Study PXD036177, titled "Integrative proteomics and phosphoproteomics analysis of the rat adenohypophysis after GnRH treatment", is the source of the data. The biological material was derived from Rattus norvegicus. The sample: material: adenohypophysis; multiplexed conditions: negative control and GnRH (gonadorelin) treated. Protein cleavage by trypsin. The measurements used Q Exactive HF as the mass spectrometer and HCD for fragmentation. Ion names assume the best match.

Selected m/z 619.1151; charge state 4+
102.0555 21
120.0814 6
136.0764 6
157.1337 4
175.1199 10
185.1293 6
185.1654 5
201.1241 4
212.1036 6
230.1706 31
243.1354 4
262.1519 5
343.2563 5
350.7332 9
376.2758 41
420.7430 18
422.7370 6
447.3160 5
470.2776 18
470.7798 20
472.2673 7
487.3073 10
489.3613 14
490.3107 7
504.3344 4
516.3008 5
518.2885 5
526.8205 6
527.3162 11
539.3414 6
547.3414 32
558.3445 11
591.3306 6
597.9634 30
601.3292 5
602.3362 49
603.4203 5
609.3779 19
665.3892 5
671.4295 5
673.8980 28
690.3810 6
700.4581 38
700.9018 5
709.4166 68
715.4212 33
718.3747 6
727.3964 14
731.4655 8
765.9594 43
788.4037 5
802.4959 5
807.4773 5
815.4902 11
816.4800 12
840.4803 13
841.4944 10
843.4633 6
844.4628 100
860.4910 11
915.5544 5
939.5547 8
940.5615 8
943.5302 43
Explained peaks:
376.28 y1
489.36 y2
700.46 y4
350.73 y4++
860.49 y5
609.38 y6++
673.90 y7++
709.42 y8++
765.96 y9++
815.49 y10++
343.26 b1
487.31 b3
602.34 b4
715.42 b5
844.46 b6
943.53 b7
807.48 b11++
843.46 y5-NH3
665.39 y7-NH3++
700.90 y8-NH3++
157.13 internal LA-CO
185.13 internal LA
212.10 internal PN
243.14 internal LE
558.34 internal AEK[TMT6plex]
671.43 internal LAEK[TMT6plex]
718.37 internal AEK[TMT6plex]C[Carbamidomethyl]
102.06 immonium E
230.17 cleaved tag
Peptide call: [TMT6plex]-ISGDLEVLAEK[TMT6plex]C[Carbamidomethyl]PNLK[TMT6plex] (0.99)
Modifications: a TMT 6/10/11-plex tag on the N-terminus, a TMT 6/10/11-plex tag on K11, carbamidomethylation on C12 and a TMT 6/10/11-plex tag on K16
Monoisotopic mass: 2472.4230 Da
Protein match: Acidic leucine-rich nuclear phosphoprotein 32 family member A (Anp32a, P49911)
Position in protein: 76-91
Neutral mass: 2472.431 Da
Order not fixed by the main ion series: S2-G3, P13-N14
Probably mixed in: [TMT6plex]-QASPNIVIALAGNK[TMT6plex], 3+, precursor 618.71. Ions: b3 516.30, y3 547.34, b5 727.40, y5 731.47, y6 802.50, b6 840.48, b7 939.55